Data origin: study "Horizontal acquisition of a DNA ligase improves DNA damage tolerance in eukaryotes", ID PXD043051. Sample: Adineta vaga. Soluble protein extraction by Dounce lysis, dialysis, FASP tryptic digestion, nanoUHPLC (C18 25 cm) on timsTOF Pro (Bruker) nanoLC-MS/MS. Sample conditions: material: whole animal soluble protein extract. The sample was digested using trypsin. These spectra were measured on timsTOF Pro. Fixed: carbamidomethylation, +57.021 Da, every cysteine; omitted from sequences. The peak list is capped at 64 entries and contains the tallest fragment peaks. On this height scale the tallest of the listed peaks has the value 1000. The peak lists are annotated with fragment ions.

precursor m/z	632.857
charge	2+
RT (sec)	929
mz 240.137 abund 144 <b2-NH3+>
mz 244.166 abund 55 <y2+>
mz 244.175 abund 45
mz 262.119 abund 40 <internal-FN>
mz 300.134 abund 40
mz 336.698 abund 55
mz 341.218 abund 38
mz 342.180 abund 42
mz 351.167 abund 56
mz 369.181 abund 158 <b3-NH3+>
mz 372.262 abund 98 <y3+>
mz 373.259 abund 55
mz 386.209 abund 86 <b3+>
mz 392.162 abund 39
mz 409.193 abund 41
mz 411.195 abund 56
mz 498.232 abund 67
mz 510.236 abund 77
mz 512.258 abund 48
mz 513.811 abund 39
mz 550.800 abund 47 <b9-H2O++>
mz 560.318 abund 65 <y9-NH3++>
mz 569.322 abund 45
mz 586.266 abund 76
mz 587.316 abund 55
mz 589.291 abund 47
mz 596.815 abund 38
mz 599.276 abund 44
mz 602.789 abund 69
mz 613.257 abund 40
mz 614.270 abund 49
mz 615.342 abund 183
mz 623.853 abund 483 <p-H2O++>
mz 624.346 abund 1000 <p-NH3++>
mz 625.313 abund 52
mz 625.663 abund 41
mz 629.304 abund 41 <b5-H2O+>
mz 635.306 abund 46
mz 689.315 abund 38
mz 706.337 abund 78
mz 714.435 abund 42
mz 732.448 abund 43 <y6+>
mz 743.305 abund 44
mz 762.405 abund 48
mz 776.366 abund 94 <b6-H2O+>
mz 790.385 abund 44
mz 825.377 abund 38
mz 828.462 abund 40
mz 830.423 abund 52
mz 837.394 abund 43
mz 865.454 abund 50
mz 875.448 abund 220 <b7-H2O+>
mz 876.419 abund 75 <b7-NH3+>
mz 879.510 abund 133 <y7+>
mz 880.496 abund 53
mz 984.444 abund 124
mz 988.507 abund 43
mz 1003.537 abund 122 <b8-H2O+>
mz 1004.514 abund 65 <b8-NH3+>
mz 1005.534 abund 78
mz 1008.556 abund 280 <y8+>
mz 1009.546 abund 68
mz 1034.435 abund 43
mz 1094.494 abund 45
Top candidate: QKEFNFVKPK, 99%
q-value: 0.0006; Neutral mass: 1263.699 Da; Residues whose order the peaks leave open: Q1-K2, N5-V7, P9-K10